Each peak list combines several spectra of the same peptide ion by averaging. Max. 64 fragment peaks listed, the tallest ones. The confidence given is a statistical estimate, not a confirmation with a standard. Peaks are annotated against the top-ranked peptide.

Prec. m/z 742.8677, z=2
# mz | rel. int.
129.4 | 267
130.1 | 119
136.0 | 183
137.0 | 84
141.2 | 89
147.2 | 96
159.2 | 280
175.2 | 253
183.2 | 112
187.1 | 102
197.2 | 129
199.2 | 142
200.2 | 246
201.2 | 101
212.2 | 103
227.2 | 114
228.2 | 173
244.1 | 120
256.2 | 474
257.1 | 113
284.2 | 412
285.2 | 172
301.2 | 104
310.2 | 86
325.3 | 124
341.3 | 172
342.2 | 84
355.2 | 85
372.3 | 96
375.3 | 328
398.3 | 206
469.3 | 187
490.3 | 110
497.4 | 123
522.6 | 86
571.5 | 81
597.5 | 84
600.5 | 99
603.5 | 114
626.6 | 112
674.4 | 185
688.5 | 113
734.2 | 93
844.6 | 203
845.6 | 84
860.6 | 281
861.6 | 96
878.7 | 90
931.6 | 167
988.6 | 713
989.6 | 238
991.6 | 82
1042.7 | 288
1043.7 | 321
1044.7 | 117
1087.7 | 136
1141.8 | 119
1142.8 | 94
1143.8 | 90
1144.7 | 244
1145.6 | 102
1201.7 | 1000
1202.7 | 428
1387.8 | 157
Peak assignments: 175.2 = y1 +R, 375.3 = y3 +AE, 490.3 = y4 +D, 603.5 = y5 +L, 674.4 = y6 +A, 860.6 = y7 +W, 931.6 = y8 +A, 988.6 = y9 +G, 1087.7 = y10 +V, 1144.7 = y11 +G, 1201.7 = y12 +G, 1387.8 = y13 +W, 284.2 = b2 +PW, 341.3 = b3 +G, 398.3 = b4 +G, 497.4 = b5 +V, 256.2 = a2, 469.3 = a5, 734.2 = precursor-H2O^2, 159.2 = imm(W), 861.6 = y7 isotope, 989.6 = y9 isotope, 1145.6 = y11 isotope, 1202.7 = y12 isotope
Candidates:
1) PWGGVGAWALDAER 0.99
Modifications: none
Calculated mass: 1483.7208 Da
Share of listed intensity explained: 56%
Stretches of unproven order: A12-E13

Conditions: The sample was taken from Zea mays. For these spectra the fragmentation method was HCD. The fragment scans are low resolution (about ±0.5 m/z).